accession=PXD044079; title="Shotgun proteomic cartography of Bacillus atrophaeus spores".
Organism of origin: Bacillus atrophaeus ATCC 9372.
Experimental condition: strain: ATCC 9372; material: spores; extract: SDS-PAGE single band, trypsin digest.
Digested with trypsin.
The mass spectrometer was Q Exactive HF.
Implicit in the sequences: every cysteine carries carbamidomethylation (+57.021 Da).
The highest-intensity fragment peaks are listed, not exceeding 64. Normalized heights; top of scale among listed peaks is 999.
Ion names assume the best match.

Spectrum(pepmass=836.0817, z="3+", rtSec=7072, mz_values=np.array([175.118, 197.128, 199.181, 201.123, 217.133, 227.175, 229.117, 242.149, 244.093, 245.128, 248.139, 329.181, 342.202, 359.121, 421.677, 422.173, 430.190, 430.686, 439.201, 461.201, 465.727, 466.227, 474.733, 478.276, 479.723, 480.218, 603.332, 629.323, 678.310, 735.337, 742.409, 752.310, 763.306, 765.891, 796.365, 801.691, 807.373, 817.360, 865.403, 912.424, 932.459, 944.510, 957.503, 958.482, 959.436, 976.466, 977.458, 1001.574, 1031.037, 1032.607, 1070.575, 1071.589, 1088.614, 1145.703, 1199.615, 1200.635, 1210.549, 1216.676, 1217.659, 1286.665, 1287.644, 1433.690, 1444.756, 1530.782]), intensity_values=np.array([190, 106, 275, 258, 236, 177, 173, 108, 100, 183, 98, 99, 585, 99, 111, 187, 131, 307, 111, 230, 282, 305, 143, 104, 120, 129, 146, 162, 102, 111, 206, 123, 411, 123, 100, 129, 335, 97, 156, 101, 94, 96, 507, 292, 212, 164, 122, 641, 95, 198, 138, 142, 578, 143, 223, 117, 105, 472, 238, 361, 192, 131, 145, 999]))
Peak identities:
- 629.323: y5+
- 742.409: y6+ +L
- 957.503: y8+ +SQ
- 1070.575: y9+ +I
- 1199.615: y10+ +E
- 1286.665: y11+ +S
- 1530.782: y13+ +PF
- 765.891: y13++
- 439.201: b7++
- 976.466: b8+ +V
- 763.306: b6-NH3+
- 430.190: b7-H2O++
- 430.686: b7-NH3++
- 959.436: b8-NH3+
- 479.723: b8-H2O++
- 480.218: b8-NH3++
- 248.139: a2+
- 329.181: internal ISQ
- 461.201: internal PFSE
Proposed peptide: QFDM[+15.9949]KNPVPFSEISQLFSTFK
Certainty: 90%
PTMs: oxidation on M4; Chemical formula: C116H172N26O34S; Calculated mass: 2505.2250 Da; Precursor error: -0.7 ppm; Cleavages seen: 8 of 20; Source protein: Nitroreductase domain-containing protein (BATR1942_19600, A0ABM5M415); Protein positions: 150-170; Neutral mass: 2505.223 Da; Order not shown by the fragments: Q1-P7, P9-F10, S14-Q15, F17-K21